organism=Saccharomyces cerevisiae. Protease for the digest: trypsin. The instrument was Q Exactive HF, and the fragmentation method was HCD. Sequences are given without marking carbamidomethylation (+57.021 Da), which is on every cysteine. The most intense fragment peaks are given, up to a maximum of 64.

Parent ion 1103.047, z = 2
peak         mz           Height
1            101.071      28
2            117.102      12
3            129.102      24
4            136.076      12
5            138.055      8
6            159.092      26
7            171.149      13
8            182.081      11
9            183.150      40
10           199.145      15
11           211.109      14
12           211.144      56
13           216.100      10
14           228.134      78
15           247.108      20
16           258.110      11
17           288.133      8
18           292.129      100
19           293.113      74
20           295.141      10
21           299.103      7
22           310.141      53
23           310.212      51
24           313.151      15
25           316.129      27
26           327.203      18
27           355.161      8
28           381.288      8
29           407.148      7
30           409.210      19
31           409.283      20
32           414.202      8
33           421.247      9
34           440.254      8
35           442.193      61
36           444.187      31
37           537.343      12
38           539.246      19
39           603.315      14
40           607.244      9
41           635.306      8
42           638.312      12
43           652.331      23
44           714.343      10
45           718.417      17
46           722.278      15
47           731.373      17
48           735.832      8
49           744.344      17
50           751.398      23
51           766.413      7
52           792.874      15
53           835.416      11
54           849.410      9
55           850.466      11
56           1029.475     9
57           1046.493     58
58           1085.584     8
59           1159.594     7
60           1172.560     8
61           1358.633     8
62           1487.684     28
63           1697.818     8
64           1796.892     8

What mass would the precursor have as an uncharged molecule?
The calculation (m/z − 1.00728) × 2 returns 2204.079 Da.

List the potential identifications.
WEQYDKPVPSQEPIVVQY
Certainty: 99%

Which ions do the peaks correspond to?
| m/z | ion |
|---|---|
| 101.071 | Imm-Q |
| 136.076 | Imm-Y |
| 159.092 | Imm-W |
| 182.081 | y1 |
| 288.133 | a2 |
| 292.129 | y2-18 |
| 293.113 | y2-17 |
| 295.141 | PSQ-18 internal |
| 310.141 | y2 |
| 310.212 | PIV internal |
| 313.151 | PSQ internal |
| 316.129 | b2 |
| 327.203 | VVQ internal |
| 355.161 | QEP internal |
| 409.210 | y3 |
| 409.283 | PIVV internal |
| 440.254 | DKPV internal |
| 442.193 | PSQE internal |
| 444.187 | b3 |
| 537.343 | PIVVQ internal |
| 539.246 | PSQEP internal |
| 607.244 | b4 |
| 638.312 | PVPSQE internal |
| 652.331 | PSQEPI internal |
| 718.417 | y6 |
| 722.278 | b5 |
| 735.832 | b12-17^2 |
| 744.344 | b12^2 |
| 792.874 | b13^2 |
| 849.410 | b14^2 |
| 1029.475 | b8-17 |
| 1046.493 | b8 |
| 1159.594 | y10 |
| 1358.633 | b11 |
| 1487.684 | b12 |
| 1697.818 | b14 |
| 1796.892 | b15 |